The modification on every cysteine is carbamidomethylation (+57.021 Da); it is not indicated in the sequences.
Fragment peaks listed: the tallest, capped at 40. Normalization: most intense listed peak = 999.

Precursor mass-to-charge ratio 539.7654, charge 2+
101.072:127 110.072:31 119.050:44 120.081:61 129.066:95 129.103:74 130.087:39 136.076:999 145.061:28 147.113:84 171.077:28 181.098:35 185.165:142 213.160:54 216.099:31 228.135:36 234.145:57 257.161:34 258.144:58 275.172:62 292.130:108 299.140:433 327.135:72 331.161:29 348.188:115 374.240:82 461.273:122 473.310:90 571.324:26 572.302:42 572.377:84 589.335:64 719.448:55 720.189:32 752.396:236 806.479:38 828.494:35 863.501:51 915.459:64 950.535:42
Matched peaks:
imm(Q) 101.072
y1-H2O+ 129.103
y1-NH3+ 130.087
imm(Y) 136.076
y1+ 147.113
int(LN) 228.135
y2+ 234.145
int(YQ) 292.130
a2+ 299.140
b2+ 327.135
y3-NH3+ 331.161
y3+ 348.188
y4+ 461.273
y5-H2O+ 571.324
y5-NH3+ 572.302
y5+ 589.335
y6+ 752.396
y7+ 915.459
Potential peptides: {"YYYQLNSK": "very high, 99%"}
Chemical formula: C51H71N11O15
Intensity explained: 69%
Cleavages seen: 7 of 7
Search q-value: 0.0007
Protein's organism: Homo sapiens
Order taken from the database: none
Likely also present: GASGSFVVVQK/2 at m/z 539.80, with b2+ 129.066, b3+ 216.099, y2+ 275.172, y3+ 374.240, y4+ 473.310, y5+ 572.377, y6+ 719.448, y7+ 806.479, y8+ 863.501, y9+ 950.535

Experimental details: The sample analysed here came from Homo sapiens. The study examines how the deubiquitinase USP7 and TRIM27 contribute to the non-canonical PRC1.1 Polycomb complex in leukemia cells. GFP-tagged Polycomb subunits or USP7 were pulled down from K562 nuclear extracts, and interactors were quantified label-free. Pull-downs compared USP7 inhibitor (P22077) treatment with DMSO vehicle. Conditions of this sample: strain: K562; genotype: expressing GFP-RING1B; treatment: vehicle (DMSO); extract: GFP-Trap pull-down. enzyme=trypsin. The spectra come from Q Exactive, and fragmentation was by HCD.